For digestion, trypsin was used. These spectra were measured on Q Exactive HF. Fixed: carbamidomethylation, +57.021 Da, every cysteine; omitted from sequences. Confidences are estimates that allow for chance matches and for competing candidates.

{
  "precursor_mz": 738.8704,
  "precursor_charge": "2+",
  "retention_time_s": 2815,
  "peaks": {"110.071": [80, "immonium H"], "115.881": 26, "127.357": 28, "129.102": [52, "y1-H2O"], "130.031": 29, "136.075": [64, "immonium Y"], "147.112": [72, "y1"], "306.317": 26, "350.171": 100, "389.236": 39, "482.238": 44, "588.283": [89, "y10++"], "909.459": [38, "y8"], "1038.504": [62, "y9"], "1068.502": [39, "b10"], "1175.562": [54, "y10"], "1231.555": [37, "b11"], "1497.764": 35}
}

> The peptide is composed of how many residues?
The peptide has 13 residues.

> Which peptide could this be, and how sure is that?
{"TSIHEDTNIGYVK": "confident"}

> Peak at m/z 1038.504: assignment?
At m/z 1038.504: y9, corresponding to the last 9 residues (EDTNIGYVK), charge 1+.

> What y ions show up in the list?
y1, y8, y9 and y10.

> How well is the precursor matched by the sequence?
The m/z should be 738.8701 in theory, so the error is +0.4 ppm.

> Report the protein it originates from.
Catechol-2,3-dioxygenase subunit (BATR1942_01735, A0ABM5LTY2), residues 2 to 14.